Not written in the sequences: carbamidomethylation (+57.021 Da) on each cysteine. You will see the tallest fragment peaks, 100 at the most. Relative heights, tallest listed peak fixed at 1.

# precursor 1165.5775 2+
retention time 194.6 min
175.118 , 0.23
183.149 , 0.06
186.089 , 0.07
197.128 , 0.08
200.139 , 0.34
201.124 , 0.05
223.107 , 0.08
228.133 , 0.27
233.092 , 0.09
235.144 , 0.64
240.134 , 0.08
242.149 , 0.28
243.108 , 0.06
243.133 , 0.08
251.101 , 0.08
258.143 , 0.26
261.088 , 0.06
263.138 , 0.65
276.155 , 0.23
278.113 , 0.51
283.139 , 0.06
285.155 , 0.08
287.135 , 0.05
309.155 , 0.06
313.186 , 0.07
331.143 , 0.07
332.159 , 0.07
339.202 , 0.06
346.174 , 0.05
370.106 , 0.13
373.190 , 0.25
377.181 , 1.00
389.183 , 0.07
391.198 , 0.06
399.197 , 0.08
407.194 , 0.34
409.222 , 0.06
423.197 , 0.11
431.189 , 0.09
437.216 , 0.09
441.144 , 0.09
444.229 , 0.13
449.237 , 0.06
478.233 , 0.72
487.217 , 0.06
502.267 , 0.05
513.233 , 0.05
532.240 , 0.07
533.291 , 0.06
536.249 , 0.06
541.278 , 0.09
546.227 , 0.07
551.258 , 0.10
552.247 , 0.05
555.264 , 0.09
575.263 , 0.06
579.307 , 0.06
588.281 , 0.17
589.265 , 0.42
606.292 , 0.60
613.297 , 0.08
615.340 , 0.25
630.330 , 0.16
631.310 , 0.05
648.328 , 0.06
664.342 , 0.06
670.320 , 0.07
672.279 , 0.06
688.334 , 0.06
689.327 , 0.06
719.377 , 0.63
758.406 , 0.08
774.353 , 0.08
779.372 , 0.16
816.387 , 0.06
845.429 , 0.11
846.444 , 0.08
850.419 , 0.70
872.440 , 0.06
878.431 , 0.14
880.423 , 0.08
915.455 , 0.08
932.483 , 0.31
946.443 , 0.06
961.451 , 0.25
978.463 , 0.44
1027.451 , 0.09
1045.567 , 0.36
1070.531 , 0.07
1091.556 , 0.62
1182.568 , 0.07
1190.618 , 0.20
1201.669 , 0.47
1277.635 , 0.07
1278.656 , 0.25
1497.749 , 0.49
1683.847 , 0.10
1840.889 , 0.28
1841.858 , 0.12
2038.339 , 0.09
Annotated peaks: y2 = 276.155; y3 = 407.194; y4 = 478.233; y5 = 606.292; y6 = 719.377; y7 = 850.419; y8 = 978.463; y9 = 1091.556; y10 = 1190.618; y11 = 1277.635; y13 = 1497.749; y17 = 1840.889; b2 = 263.138; b3 = 377.181; b6 = 648.328; y2-H2O = 258.143; y3-H2O = 389.183; y5-H2O = 588.281; y5-NH3 = 589.265; y8-NH3 = 961.451; b6-H2O = 630.330; b6-NH3 = 631.310; b7-NH3 = 688.334; b8-NH3 = 816.387; b9-H2O = 872.440; a2 = 235.144; int. GQ = 186.089; int. NL-CO = 200.139; int. YS-CO = 223.107; int. NL = 228.133; int. YS-H2O = 233.092; int. LQ = 242.149; int. GQG = 243.108; int. YS = 251.101; int. ME = 261.088; int. YN = 278.113; int. NLG = 285.155; int. TGQ = 287.135; int. IQA = 313.186; int. QAM = 331.143; int. LQM = 373.190; int. YNL = 391.198; int. MIQA = 444.229
Assignment: VYNLGTGQGYSVLQMIQAMEK (prob. 99%)
PTMs: none; Elemental formula: C102H164N26O32S2; Precursor error: -1.8 ppm; Share of listed intensity explained: 67%; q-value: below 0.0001; Protein: UDP-glucose 4-epimerase (G4VEM1); Protein positions: 264-284

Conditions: Sample source (organism): Schistosoma mansoni. Experimental condition: material: male head; time: adult, 45 days after mouse infection; sex: male. Protease for the digest: trypsin.